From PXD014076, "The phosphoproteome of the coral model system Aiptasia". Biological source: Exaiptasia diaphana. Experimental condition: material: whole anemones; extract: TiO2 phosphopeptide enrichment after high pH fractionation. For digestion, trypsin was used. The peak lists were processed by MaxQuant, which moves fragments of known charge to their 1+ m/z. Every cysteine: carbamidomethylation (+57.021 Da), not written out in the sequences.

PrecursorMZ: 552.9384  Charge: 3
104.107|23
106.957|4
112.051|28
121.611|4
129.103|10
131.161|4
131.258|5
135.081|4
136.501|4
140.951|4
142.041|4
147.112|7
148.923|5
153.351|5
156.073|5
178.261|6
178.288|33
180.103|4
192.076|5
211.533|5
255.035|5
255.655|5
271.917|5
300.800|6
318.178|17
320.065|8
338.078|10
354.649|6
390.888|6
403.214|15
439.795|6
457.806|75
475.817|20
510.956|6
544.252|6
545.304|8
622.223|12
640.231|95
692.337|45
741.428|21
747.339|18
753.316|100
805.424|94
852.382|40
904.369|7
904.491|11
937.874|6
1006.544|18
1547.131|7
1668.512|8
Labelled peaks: 129.103 (y1-H2O) | 147.112 (y1) | 318.178 (y3) | 403.214 (y7++) | 545.304 (y5) | 622.223 (b6-H2O) | 640.231 (b6) | 692.337 (y6) | 741.428 (y7-CH4SO) | 747.339 (b14-NH3++) | 753.316 (b7) | 805.424 (y7) | 852.382 (b8) | 904.491 (y8)
Likeliest peptide: DHADSNIVIM(+15.99)QVGNK
Match confidence: 99%
Monoisotopic mass: 1655.7937 Da; Mass error: -0.2 ppm; From protein: Rab11 protein (Q2XWU1); Residues: 111-125; Species: Exaiptasia diaphana; Measured neutral mass: 1655.793 Da; Order taken from the database: D1-N6, Q11-V12, G13-N14